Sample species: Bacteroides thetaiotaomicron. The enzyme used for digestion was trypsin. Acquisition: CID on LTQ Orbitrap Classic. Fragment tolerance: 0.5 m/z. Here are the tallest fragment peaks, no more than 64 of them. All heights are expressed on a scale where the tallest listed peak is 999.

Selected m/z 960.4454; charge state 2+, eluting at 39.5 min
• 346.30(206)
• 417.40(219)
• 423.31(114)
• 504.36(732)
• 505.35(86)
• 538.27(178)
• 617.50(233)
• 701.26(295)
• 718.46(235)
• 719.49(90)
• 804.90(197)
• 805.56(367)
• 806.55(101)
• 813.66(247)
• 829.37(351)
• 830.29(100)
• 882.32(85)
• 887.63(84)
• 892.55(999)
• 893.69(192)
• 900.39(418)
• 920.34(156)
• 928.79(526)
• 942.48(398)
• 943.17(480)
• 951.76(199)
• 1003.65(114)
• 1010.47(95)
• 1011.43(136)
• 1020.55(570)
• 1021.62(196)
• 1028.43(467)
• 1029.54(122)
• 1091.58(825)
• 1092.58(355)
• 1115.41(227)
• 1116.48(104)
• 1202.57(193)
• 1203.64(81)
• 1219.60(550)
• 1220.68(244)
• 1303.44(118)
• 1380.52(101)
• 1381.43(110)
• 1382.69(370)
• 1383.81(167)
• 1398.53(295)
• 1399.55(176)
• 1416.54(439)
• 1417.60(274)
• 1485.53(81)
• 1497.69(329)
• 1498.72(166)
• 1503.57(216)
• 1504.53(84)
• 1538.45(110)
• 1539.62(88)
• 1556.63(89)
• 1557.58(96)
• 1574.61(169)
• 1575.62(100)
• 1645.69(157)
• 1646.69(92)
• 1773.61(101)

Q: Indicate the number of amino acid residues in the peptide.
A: Residues: 17.

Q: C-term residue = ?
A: Lysine, written K.

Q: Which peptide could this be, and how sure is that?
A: M[Oxidation]FQDYQAQSSTLSAAQK
Estimated probability: 99%

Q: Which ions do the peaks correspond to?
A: 346.30 is y_3, 417.40 is y_4, 504.36 is y_5, 617.50 is y_6, 718.46 is y_7, 805.56 is y_8, 892.55 is y_9, 1020.55 is y_10, 1091.58 is y_11, 1219.60 is y_12, 1382.69 is y_13, 1497.69 is y_14, 813.66 is y_15^2, 423.31 is b_3, 538.27 is b_4, 701.26 is b_5, 829.37 is b_6, 900.39 is b_7, 1028.43 is b_8, 1115.41 is b_9, 1303.44 is b_11, 1416.54 is b_12, 1503.57 is b_13, 1574.61 is b_14, 1645.69 is b_15, 882.32 is b_7-H2O, 1010.47 is b_8-H2O, 1011.43 is b_8-NH3, 1398.53 is b_12-H2O, 1556.63 is b_14-H2O, 1557.58 is b_14-NH3, 1202.57 is b_10 or y_12-NH3, 951.76 is precursor-H2O^2, 505.35 is y_5+i, 719.49 is y_7+i, 806.55 is y_8+i, 830.29 is b_6+i, 893.69 is y_9+i, 1021.62 is y_10+i, 1029.54 is b_8+i, 1092.58 is y_11+i, 1116.48 is b_9+i, 1220.68 is y_12+i, 1383.81 is y_13+i, 1399.55 is b_12-H2O+i, 1417.60 is b_12+i, 1498.72 is y_14+i, 1504.53 is b_13+i, 1575.62 is b_14+i, 1646.69 is b_15+i

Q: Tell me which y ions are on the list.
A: y3, y4, y5, y6, y7, y8, y9, y10, y11, y12, y13, y14 and y15.

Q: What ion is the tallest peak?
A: You are looking at y_9 at m/z 892.55, which corresponds to the last 9 residues (SSTLSAAQK), charge 1+.

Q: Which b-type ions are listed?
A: b3, b4, b5, b6, b7, b8, b9, b11, b12, b13, b14 and b15.

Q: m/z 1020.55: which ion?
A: Ion: y_10. m/z: 1020.55. Corresponds to the last 10 residues (QSSTLSAAQK), charge 1+.